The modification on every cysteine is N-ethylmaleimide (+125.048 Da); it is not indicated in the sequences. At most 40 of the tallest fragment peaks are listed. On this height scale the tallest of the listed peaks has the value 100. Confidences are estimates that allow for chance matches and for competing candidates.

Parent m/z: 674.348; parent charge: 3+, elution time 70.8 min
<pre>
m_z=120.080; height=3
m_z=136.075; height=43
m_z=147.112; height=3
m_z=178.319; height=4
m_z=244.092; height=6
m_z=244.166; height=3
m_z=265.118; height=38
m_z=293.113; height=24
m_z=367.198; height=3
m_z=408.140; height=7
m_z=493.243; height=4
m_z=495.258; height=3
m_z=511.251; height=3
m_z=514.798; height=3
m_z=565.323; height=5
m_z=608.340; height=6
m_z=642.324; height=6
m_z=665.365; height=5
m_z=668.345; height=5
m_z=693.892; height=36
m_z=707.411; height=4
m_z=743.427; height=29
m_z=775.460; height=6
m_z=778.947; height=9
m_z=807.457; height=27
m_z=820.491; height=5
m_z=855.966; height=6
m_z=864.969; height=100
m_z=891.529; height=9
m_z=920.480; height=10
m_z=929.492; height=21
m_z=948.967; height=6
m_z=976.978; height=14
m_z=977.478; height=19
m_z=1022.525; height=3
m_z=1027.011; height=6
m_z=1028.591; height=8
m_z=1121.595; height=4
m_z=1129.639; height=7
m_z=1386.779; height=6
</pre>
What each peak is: y1+ +K (147.11), y3+ +GY (367.20), y4+ +Q (495.26), y5+ +L (608.34), y6+ +V (707.41), y7+ +L (820.49), y8+ +A (891.53), y9+ +H (1028.59), y9++ (514.80), y10+ +T (1129.64), y10++ (565.32), y13+ +GSL (1386.78), y13++ (693.89), y14++ +V (743.43), y15++ +A (778.95), y16++ +G (807.46), y17++ +N[+0.9840] (864.97), y18++ +E (929.49), b2+ +YE (293.11), b3+ +N[+0.9840] (408.14), y17-H2O++ (855.97), y18-H2O++ (920.48), a2+ (265.12), parent-H2O+++ (668.35), internal N[+0.9840]GA (244.09), imm Y (136.08)
Call: YEN[+0.9840]GAVGSLTHALVLQGYK (99%)
Modified residues: deamidation on N3
Elemental formula: C91H141N23O29
Calculated mass: 2020.0266 Da
Bond coverage: 15 of 18
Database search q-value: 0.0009
Observed mass: 2020.022 Da
Order taken from the database: G7-L9, G17-Y18

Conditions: Species in the dataset: Yarrowia lipolytica and Rhodotorula toruloides. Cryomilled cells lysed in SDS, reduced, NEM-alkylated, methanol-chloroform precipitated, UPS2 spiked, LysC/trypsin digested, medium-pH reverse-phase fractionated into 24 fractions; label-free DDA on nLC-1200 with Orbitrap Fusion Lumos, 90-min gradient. The proteins had been digested by trypsin. Fragmentation used: HCD.